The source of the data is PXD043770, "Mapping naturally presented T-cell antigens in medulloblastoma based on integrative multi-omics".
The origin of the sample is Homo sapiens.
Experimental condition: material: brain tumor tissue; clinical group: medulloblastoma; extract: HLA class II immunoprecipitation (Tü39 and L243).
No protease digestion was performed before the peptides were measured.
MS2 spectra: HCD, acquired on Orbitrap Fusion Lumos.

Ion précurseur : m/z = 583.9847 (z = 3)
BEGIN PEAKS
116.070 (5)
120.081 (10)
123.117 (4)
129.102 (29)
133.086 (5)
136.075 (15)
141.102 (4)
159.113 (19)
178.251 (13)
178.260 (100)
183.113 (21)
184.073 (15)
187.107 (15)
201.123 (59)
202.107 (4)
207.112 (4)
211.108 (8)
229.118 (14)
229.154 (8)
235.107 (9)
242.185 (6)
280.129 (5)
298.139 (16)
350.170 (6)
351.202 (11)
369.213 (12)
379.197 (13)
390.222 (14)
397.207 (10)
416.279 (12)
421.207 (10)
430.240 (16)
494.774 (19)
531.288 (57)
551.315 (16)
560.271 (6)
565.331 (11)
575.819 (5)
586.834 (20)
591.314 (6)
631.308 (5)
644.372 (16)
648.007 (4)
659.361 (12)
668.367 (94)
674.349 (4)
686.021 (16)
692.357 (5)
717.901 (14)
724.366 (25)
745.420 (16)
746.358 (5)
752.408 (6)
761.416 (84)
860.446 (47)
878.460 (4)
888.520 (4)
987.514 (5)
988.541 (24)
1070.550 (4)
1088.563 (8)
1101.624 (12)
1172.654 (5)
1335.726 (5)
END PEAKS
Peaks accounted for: y2 +PA = 187.107 | y4 +SR = 430.240 | y5 +T = 531.288 | y6 +L = 644.372 | y7 +T = 745.420 | y8 +D = 860.446 | y9 +K = 988.541 | y9^2 = 494.774 | y10 +L = 1101.624 | y10^2 = 551.315 | y11 +A = 1172.654 | y11^2 = 586.834 | y12 +Y = 1335.726 | y12^2 = 668.367 | y13^2 +V = 717.901 | y14^2 +S = 761.416 | b2 +EV = 229.118 | y4-NH3^2 = 207.112 | y12-H2O^2 = 659.361 | y14-H2O^2 = 752.408 | b2-H2O = 211.108 | b3-H2O = 298.139 | b4-H2O = 397.207 | b5-H2O = 560.271 | b6-H2O = 631.308 | b9-H2O = 987.514 | b10-H2O = 1088.563 | a2 = 201.123 | internal YA = 235.107 | internal LK = 242.185 | internal SVY = 350.170 | internal SVYA = 421.207 | immonium Y = 136.075
Candidate: EVSVYALKDTLTSRPA
Conf.: confident
PTMs: none
Formula: C77H128N20O26
Cleavages seen: 12 of 15
Source protein: Fibronectin (FN1, P02751)
Protein positions: 1880-1895
Order not fixed by the main ion series: E1-V2, S13-R14, P15-A16